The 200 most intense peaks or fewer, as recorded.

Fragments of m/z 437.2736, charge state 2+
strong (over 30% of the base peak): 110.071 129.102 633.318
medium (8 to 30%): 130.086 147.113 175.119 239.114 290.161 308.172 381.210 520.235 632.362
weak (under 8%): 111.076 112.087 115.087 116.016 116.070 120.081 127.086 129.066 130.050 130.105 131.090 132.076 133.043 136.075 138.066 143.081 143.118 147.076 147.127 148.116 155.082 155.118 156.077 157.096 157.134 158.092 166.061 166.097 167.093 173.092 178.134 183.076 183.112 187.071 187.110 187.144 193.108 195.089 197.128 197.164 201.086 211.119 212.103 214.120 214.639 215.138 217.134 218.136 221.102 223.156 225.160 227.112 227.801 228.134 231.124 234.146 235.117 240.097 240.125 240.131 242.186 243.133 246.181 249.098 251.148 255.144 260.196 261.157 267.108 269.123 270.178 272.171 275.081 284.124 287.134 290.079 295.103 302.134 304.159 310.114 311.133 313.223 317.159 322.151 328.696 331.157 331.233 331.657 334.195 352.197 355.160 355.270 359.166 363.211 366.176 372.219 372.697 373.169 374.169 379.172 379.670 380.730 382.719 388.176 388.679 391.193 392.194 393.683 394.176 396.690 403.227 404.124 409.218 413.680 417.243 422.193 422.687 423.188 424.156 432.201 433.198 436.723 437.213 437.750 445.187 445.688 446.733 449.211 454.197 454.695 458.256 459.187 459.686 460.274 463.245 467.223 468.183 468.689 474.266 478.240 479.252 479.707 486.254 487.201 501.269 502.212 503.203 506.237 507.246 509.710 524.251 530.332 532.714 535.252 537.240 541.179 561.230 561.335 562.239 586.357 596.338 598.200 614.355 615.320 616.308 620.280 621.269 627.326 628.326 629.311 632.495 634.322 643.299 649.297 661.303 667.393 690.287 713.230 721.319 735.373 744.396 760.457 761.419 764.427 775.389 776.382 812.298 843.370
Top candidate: LKATEAIK (80%); alternatively IKKDELK (20%)
The evidence is split between these peptides.
Precursor neutral mass: 872.533 Da
Marked peaks for the leading candidate:
129.10,y1-H2O
130.09,y1-NH3
130.11,y1-H2O isotope
131.09,y1-NH3 isotope
147.11,y1
148.12,y1 isotope
225.16,b2-NH3
242.19,b2
260.20,y2
308.17,y6-NH3++
313.22,b3
331.23,y3
372.22,y7-NH3++
380.73,y7++
460.27,y4
586.36,a6
596.34,b6-H2O
614.36,b6
632.36,y6
760.46,y7
Looks chimeric with: SRDFNEEC[Carbamidomethyl]PR, 3+, precursor 437.19. Ions: y1 175.12, y2 272.17, b3 359.17, y3 432.20, b4 506.24, b5 620.28, y5 690.29

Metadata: Material from Mus musculus was analysed. FASP digestion (TCEP reduction, iodoacetamide alkylation, trypsin/LysC), C18 StageTip desalting; nanoLC on 50 cm C18 column, 150 min gradient, Orbitrap Exploris 480, data-dependent HCD acquisition, label-free quantification. The protease used was trypsin. The instrument was Orbitrap Exploris 480, and the fragmentation method was HCD.